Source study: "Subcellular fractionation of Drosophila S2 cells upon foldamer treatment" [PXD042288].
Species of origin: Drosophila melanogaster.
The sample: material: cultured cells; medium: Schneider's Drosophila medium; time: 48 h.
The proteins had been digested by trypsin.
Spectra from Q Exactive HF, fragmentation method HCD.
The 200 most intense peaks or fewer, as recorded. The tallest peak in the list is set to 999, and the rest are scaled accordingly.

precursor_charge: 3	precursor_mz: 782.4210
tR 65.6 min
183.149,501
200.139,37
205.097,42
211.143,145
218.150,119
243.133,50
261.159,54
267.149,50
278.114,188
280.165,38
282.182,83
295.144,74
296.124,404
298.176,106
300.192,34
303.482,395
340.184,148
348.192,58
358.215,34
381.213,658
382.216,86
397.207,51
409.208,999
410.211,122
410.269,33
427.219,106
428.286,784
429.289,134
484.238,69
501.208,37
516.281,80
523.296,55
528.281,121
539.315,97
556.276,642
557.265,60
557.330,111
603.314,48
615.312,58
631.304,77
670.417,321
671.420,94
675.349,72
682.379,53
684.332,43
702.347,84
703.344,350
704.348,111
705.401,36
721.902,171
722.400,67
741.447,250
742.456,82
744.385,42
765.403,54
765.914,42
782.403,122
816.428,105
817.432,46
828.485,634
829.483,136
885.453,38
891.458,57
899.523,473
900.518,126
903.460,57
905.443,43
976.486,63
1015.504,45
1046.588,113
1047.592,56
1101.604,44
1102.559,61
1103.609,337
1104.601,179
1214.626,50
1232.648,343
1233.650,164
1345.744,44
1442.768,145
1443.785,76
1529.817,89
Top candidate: [-17.0265]-QSPIFFISPIEGFASALEPLAK [almost certain, 99%]
Formula: C113H169N23O31; Mass error: +2.4 ppm; Intensity explained: 83%; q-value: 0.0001; Taxon: Drosophila melanogaster; Observed mass: 2344.241 Da; Order taken from the database: Q1-P3, P19-L20, A21-K22
Annotated peaks: {"218.150": "y2", "428.286": "y4", "557.330": "y5", "670.417": "y6", "741.447": "y7", "828.485": "y8", "899.523": "y9", "1046.588": "y10", "1103.609": "y11", "1232.648": "y12", "1345.744": "y13", "721.902": "y14²⁺", "1529.817": "y15", "296.124": "b3", "409.208": "b4", "556.276": "b5", "703.344": "b6", "816.428": "b7", "903.460": "b8", "200.139": "y2-H2O", "539.315": "y5-H2O", "278.114": "b3-H2O", "885.453": "b8-H2O", "381.213": "a4", "528.281": "a5", "675.349": "a6", "183.149": "PI-CO internal", "205.097": "GF internal", "211.143": "PI internal", "243.133": "IE internal", "261.159": "IF internal", "267.149": "FF-CO internal", "280.165": "SPI-H2O internal", "282.182": "PLA internal", "295.144": "FF internal", "298.176": "SPI internal", "340.184": "PIE internal", "348.192": "FIS internal", "358.215": "PIF internal", "397.207": "PIEG internal", "427.219": "SPIE internal", "615.312": "PIEGFA internal", "705.401": "PIFFIS internal", "382.216": "a4+i", "410.211": "b4+i", "429.289": "y4+i", "671.420": "y6+i", "704.348": "b6+i", "722.400": "y14²⁺+i", "742.456": "y7+i", "817.432": "b7+i", "829.483": "y8+i", "900.518": "y9+i", "1047.592": "y10+i", "1233.650": "y12+i"}